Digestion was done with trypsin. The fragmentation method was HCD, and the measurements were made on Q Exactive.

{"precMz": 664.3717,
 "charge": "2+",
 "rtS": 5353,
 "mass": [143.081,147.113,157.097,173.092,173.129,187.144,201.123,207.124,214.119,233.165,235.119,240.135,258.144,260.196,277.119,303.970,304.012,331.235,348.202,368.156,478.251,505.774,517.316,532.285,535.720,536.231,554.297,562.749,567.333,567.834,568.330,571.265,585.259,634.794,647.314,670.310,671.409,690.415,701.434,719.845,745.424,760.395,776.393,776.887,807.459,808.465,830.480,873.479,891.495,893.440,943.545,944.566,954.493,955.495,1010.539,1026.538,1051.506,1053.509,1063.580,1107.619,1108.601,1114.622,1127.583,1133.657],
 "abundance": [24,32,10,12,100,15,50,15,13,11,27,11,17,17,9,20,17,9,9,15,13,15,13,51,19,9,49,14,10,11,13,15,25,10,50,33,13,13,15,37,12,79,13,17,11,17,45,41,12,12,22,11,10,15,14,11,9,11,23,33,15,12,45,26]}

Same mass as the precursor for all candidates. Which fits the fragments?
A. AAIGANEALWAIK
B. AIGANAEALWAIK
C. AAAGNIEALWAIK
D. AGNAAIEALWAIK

C, peptide AAAGNIEALWAIK.

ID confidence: very high
Peak annotations:
147.113,y1 +K
260.196,y2 +I
331.235,y3 +A
517.316,y4 +W
701.434,y6 +AL
830.480,y7 +E
943.545,y8 +I
1114.622,y10 +GN
143.081,b2 +AA
214.119,b3 +A
368.156,b5-NH3
1051.506,b11-NH3